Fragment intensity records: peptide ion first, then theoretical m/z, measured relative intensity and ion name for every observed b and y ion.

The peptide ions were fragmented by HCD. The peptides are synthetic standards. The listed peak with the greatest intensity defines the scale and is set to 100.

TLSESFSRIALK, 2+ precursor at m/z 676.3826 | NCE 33
147.113/24.0 (y1)
215.139/46.0 (b2)
260.197/17.0 (y2)
302.171/8.0 (b3)
331.234/7.0 (y3)
417.763/1.0 (y7²⁺)
444.318/2.0 (y4)
454.727/6.0 (b8²⁺)
461.279/4.0 (y8²⁺)
525.801/6.0 (y9²⁺)
569.317/41.0 (y10²⁺)
600.419/2.0 (y5)
625.859/12.0 (y11²⁺)
687.451/15.0 (y6)
834.520/14.0 (y7)
908.447/7.0 (b8)
921.552/38.0 (y8)
1021.531/5.0 (b9)
1050.594/24.0 (y9)
1092.568/23.0 (b10)
1137.626/100.0 (y10)
1205.652/17.0 (b11)

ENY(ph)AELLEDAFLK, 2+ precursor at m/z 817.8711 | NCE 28
147.113/13.0 (y1)
244.093/14.0 (b2)
260.197/16.0 (y2)
407.265/14.0 (y3)
478.302/18.0 (y4)
487.122/20.0 (b3)
558.160/10.0 (b4)
593.329/30.0 (y5)
687.202/11.0 (b5)
722.372/78.0 (y6)
800.286/4.0 (b6)
835.456/100.0 (y7)
948.540/94.0 (y8)
1077.583/55.0 (y9)
1148.620/45.0 (y10)
1391.649/21.0 (y11)

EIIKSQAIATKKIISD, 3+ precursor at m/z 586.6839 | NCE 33
134.045/40.0 (y1)
221.077/100.0 (y2)
243.134/64.6 (b2)
334.161/9.2 (y3)
352.221/3.1 (y6²⁺)
356.218/6.2 (b3)
385.724/6.2 (b7²⁺)
402.745/20.0 (y7²⁺)
438.263/30.8 (y8²⁺)
494.806/13.8 (y9²⁺)
528.308/32.3 (b10²⁺)
571.345/7.7 (b5)
575.340/30.8 (y5)
594.353/4.6 (y11²⁺)
637.869/49.2 (y12²⁺)
699.404/9.2 (b6)
701.917/72.3 (y13²⁺)
703.435/20.0 (y6)
712.945/16.9 (b13²⁺)
758.459/69.2 (y14²⁺)
769.487/21.5 (b14²⁺)
770.441/56.9 (b7)
804.483/35.4 (y7)
875.520/58.4 (y8)
883.525/6.2 (b8)
954.562/6.2 (b9)
988.604/9.2 (y9)
1274.731/4.6 (y12)

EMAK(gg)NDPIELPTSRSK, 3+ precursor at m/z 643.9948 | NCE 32
147.113/6.0 (y1)
261.090/3.0 (b2)
338.193/24.0 (y6²⁺)
394.735/5.0 (y7²⁺)
459.256/1.0 (y8²⁺)
477.278/4.0 (y4)
507.240/1.0 (b8²⁺)
564.325/8.0 (y10²⁺)
574.265/1.0 (b4)
578.326/12.0 (y5)
621.838/2.0 (y11²⁺)
675.378/100.0 (y6)
678.859/4.0 (y12²⁺)
688.308/1.0 (b5)
788.462/18.0 (y7)
799.928/3.0 (y13²⁺)
803.335/4.0 (b6)
835.447/7.0 (y14²⁺)
917.505/28.0 (y8)
1013.472/2.0 (b8)
1030.589/2.0 (y9)
1127.642/7.0 (y10)
1142.515/4.0 (b9)
1356.712/1.0 (y12)

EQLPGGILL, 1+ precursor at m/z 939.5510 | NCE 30
245.186/4.0 (y2)
258.108/20.0 (b2)
371.193/10.0 (b3)
468.245/3.0 (b4)
569.366/100.0 (y6)
582.288/12.0 (b6)
682.450/16.0 (y7)
695.372/15.0 (b7)
808.456/5.0 (b8)

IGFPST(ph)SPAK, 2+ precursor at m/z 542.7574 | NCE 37
147.113/31.0 (y1)
171.113/55.0 (b2)
218.150/7.0 (y2)
315.203/71.0 (y3)
318.181/7.0 (b3)
384.170/100.0 (y7²⁺)
402.235/43.0 (y4)
457.705/7.0 (y8²⁺)
767.333/61.0 (y7)
914.402/4.0 (y8)
971.423/16.0 (y9)

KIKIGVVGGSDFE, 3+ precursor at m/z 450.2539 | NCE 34
148.060/100.0 (y1)
242.186/6.0 (b2)
295.129/10.0 (y2)
369.765/2.0 (b7²⁺)
370.281/4.0 (b3)
398.276/5.0 (b8²⁺)
426.787/2.0 (b9²⁺)
470.303/2.0 (b10²⁺)
483.365/3.0 (b4)
527.816/29.0 (b11²⁺)
540.387/2.0 (b5)
639.455/8.0 (b6)
738.524/7.0 (b7)
852.567/1.0 (b9)
1054.625/7.0 (b11)

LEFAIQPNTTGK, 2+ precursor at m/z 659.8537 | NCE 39
147.113/3.0 (y1)
204.134/11.0 (y2)
243.134/81.0 (b2)
305.182/19.0 (y3)
390.202/18.0 (b3)
406.230/15.0 (y4)
461.239/10.0 (b4)
520.273/11.0 (y5)
617.325/100.0 (y6)
745.384/7.0 (y7)
858.468/11.0 (y8)
929.505/7.0 (y9)
1076.573/4.0 (y10)

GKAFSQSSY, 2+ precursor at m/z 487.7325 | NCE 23
182.081/100.0 (y1)
186.124/21.0 (b2)
269.113/48.0 (y2)
310.164/6.0 (b6²⁺)
356.145/19.0 (y3)
397.196/3.0 (b8²⁺)
404.229/36.0 (b4)
484.204/5.0 (y4)
491.261/6.0 (b5)
571.236/23.0 (y5)
619.320/20.0 (b6)
706.352/36.0 (b7)
718.304/4.0 (y6)
789.341/8.0 (y7)
793.384/74.0 (b8)

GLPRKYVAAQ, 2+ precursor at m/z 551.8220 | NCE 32
147.076/100.0 (y1)
171.113/24.0 (b2)
218.114/55.0 (y2)
466.769/26.0 (y8²⁺)
478.787/21.0 (b9²⁺)
715.425/42.0 (b6)
814.493/24.0 (b7)
885.531/58.0 (b8)
932.531/31.0 (y8)
956.568/55.0 (b9)

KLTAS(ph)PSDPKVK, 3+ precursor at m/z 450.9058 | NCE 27
147.113/11.0 (y1)
236.168/100.0 (y4²⁺)
242.186/5.0 (b2)
246.181/7.0 (y2)
293.682/4.0 (y5²⁺)
343.234/8.0 (b3)
374.276/5.0 (y3)
385.724/24.0 (y7²⁺)
414.271/4.0 (b4)
471.329/67.0 (y4)
555.266/7.0 (y10²⁺)
581.269/2.0 (b5)
586.356/16.0 (y5)
602.802/2.0 (b11²⁺)
611.808/3.0 (y11²⁺)
673.388/17.0 (y6)
770.441/6.0 (y7)
880.381/13.0 (b8)

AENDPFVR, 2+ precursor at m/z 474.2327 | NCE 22
175.119/12.0 (y1)
201.087/61.0 (b2)
259.658/4.0 (y4²⁺)
274.187/3.0 (y2)
315.130/8.0 (b3)
374.193/9.0 (y6²⁺)
421.256/4.0 (y3)
430.157/22.0 (b4)
438.714/7.0 (y7²⁺)
518.309/65.0 (y4)
633.336/19.0 (y5)
747.378/100.0 (y6)
773.346/5.0 (b7)
876.421/2.0 (y7)